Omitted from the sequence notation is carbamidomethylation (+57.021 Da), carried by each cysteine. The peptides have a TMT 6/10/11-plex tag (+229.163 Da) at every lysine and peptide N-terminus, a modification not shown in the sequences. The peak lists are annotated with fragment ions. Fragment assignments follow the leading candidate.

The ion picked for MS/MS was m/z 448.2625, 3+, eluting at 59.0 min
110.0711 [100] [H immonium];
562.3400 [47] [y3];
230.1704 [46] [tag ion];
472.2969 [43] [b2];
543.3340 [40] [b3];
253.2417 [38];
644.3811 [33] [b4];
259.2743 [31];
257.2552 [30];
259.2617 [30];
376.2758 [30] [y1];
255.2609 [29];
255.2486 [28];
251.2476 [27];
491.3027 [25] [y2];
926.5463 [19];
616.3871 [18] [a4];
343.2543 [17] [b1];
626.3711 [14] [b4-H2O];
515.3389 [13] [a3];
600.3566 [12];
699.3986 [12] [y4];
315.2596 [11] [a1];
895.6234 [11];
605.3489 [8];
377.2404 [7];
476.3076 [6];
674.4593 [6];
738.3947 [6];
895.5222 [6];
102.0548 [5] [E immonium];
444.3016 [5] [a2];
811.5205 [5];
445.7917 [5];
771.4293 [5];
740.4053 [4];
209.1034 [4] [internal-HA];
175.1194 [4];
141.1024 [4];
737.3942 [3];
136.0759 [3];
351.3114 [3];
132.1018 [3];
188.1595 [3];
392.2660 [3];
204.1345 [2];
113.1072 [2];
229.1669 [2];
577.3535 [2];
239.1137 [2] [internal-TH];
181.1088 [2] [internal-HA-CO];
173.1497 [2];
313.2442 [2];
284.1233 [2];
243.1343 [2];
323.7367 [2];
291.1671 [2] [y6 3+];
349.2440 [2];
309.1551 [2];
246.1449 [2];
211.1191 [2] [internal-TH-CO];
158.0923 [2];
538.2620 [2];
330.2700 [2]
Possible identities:
1. IEATHADK (0.99)
PTMs: only the fixed ones
Chemical formula: C53[13C]8H101N13[15N]2O18
Calculated monoisotopic mass: 1341.7658 Da
Precursor error: -0.1 ppm
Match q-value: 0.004
Measured neutral mass: 1341.766 Da

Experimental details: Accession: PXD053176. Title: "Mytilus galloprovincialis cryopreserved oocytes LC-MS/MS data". The sample was taken from Mytilus galloprovincialis. Conditions of this sample: material: oocytes; multiplexed conditions: seawater control, DMSO 1.5 M, ethylene glycol 1.5 M, each cryoprotectant with flash freezing or monitored slow freezing; fraction: 3. Digest: trypsin. The peptides were measured on LTQ Orbitrap Elite.